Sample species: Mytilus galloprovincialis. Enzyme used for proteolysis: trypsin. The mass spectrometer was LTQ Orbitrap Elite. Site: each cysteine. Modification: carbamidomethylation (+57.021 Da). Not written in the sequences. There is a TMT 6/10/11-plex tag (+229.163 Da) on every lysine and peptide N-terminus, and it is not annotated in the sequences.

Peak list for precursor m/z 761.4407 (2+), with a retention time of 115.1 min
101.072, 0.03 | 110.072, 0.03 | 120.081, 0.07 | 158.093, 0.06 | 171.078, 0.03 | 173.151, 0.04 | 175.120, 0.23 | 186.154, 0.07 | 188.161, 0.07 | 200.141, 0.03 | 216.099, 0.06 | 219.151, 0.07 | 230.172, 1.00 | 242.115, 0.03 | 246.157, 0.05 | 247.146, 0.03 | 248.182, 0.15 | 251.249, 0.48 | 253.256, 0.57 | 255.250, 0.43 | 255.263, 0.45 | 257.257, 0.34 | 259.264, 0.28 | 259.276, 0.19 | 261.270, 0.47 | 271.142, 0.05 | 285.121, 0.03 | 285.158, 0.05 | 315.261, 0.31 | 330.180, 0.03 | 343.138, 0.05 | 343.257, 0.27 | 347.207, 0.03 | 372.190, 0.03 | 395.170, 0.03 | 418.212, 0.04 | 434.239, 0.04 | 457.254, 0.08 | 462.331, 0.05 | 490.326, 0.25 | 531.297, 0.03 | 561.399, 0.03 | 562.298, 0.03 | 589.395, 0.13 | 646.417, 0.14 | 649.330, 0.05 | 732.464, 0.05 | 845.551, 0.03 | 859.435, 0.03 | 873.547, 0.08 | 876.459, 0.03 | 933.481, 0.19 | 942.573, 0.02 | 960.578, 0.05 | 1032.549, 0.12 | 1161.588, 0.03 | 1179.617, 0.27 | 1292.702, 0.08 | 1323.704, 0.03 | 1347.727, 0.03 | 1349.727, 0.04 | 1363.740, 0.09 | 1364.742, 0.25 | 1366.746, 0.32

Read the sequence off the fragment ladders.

The neutral mass calculated from the precursor m/z 761.4407 and charge 2+ is 1520.867 Da.

Start at 19.018 (water plus a proton) and follow the y series from the C-terminus:
y1 175.120: +156.102 = R
y2 246.157: +71.037 = A
y3 347.207: +101.050 = T
y4 434.239: +87.032 = S
y5 562.298: +128.059 = Q
y6 649.330: +87.032 = S
y8 876.459: +227.129 = a gap consistent with A + R, or L/I + N, or Q + V
y9 933.481: +57.022 = G
y10 1032.549: +99.068 = V
y11 1179.617: +147.068 = F
From the last y ion to the whole peptide (MH+): 342.26 = L/I with the terminal +229.16

b ladder as read from the N-terminus, with a proton (1.007) as the base:
b1 343.257: +342.250 = L/I with the terminal +229.16
b2 490.326: +147.069 = F
b3 589.395: +99.069 = V
b4 646.417: +57.022 = G
b6 873.547: +227.130 = a gap consistent with A + R, or L/I + N, or Q + V
b7 960.578: +87.031 = S

Together the steps give LFVG[227.130 Da]SQSTAR, with each open stretch written as its mass. L stands for leucine or isoleucine, which have the same mass.

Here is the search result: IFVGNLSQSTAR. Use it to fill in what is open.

NL accounts for the 227.130 gap (calc. 227.127).
Total: 1520.851 Da calculated, 1520.867 Da from the precursor.

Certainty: 0.99
Peak identities: 101.07 [Imm-Q] | 120.08 [Imm-F] | 158.09 [y1-NH3] | 175.12 [y1] | 230.17 [cleaved tag] | 246.16 [y2] | 271.14 [VGN internal] | 285.16 [GNL internal] | 315.26 [a1] | 330.18 [y3-NH3] | 343.26 [b1] | 347.21 [y3] | 372.19 [GNLS internal] | 418.21 [FVGN internal] | 434.24 [y4] | 462.33 [a2] | 490.33 [b2] | 561.40 [a3] | 562.30 [y5] | 589.40 [b3] | 646.42 [b4] | 649.33 [y6] | 845.55 [a6] | 859.44 [y8-NH3] | 873.55 [b6] | 876.46 [y8] | 933.48 [y9] | 942.57 [b7-H2O] | 960.58 [b7] | 1032.55 [y10] | 1179.62 [y11]